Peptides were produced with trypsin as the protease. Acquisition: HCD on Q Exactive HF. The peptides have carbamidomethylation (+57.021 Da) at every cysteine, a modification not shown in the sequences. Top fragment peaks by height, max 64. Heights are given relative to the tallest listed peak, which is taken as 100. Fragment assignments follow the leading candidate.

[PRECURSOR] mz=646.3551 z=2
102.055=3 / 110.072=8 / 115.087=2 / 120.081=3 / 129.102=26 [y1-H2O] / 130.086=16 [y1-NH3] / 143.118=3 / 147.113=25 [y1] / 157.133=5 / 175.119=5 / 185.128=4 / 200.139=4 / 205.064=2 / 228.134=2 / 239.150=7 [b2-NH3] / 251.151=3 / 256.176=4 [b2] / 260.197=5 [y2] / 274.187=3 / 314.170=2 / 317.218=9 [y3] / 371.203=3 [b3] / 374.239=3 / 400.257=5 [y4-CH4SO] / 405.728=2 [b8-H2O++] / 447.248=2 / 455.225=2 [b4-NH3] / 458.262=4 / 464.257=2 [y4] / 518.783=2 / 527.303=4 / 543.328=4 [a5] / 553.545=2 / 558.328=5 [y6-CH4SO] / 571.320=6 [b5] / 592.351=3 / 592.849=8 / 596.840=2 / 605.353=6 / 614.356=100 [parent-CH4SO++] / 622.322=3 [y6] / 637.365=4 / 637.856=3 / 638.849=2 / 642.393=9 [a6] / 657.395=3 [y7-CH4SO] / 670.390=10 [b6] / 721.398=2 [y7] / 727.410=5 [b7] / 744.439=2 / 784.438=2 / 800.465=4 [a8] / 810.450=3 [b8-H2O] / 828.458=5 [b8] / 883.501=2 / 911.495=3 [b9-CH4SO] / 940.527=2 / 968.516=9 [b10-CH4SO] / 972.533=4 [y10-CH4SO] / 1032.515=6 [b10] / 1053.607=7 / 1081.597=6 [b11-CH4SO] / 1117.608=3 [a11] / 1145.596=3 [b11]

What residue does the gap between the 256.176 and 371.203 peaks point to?
The separation is 115.027, consistent with aspartate (D) at residue mass 115.027.

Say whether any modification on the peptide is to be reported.
Yes, this peptide carries oxidation on M9.

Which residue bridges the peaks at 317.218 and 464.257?
For a gap of 147.039, the match is methionine (M) with oxidation, with residue mass 147.035.

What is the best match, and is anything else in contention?
1. VRDTVVGTM[Oxidation]GLK (99%)

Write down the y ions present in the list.
y1, y2, y3, y4, y6 and y7.

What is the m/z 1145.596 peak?
m/z 1145.596 corresponds to b11, i.e. the first 11 residues (VRDTVVGTMGL), charge 1+.

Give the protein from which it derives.
NAD-dependent protein deacylase sirtuin-6 (SIRT6, Q8N6T7), residues 149 to 160.